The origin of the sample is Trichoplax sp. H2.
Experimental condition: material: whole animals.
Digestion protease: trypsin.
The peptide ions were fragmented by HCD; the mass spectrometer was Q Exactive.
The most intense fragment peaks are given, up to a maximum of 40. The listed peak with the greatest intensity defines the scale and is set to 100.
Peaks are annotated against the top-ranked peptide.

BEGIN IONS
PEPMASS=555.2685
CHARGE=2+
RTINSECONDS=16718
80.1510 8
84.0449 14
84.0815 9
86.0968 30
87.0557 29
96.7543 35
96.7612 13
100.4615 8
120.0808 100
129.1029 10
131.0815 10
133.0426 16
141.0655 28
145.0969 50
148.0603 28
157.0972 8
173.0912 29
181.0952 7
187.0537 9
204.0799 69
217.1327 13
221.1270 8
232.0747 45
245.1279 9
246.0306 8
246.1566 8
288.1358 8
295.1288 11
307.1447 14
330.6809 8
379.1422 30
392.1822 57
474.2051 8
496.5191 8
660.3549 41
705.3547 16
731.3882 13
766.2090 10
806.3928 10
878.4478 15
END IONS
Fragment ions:
* 660.3549 = y(6)
* 330.6809 = y(6)++
* 731.3882 = y(7)
* 232.0747 = b(2)
* 379.1422 = b(3)
* 129.1029 = y(1)-H2O
* 133.0426 = a(1)
* 204.0799 = a(2)
* 84.0815 = imm(K-NH3)
* 120.0808 = imm(F)
Possible sequences:
1. C(cam)AFAPTDVTK (fairly confident)
Mods: carbamidomethylation on C1; Formula: C48H76N12O16S; Explained intensity: 40%; Protein match: 3-hydroxyacyl-CoA dehydrogenase type-2 (TRIADDRAFT_22420, B3RSU4); Residues: 54-63; Observed mass: 1108.522 Da; Stretches of unproven order: C1-A2, P5-K10